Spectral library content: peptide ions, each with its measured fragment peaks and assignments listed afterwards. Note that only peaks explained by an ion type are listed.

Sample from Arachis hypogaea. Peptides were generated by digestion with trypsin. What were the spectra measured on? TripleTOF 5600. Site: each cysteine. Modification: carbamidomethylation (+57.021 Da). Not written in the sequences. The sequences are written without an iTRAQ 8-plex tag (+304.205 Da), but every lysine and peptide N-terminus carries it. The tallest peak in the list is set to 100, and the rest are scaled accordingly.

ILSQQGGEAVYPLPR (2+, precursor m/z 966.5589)
175.117 12 y1
255.142 29 y2-NH3
272.169 13 y2
390.299 17 a1
418.296 100 b1
482.307 30 y4
531.377 47 b2
746.482 12 b4
815.471 12 y7
957.552 20 prec-H2O^2
1117.617 13 b8
1188.658 19 b9
1401.694 18 y13
Estimated probability: 0.99

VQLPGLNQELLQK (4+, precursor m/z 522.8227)
376.283 14 a1
382.209 25 internal-PGLN
403.282 6 y4^2
404.279 87 b1
451.317 70 y1
504.350 12 a2
532.343 100 b2
561.370 8 y2-H2O
562.353 25 y2-NH3
579.377 14 y2
617.436 6 a3
639.313 16 internal-PGLNQE
645.400 6 y8^2
645.433 33 b3
692.462 13 y3
1443.855 6 y10
Estimated probability: 0.99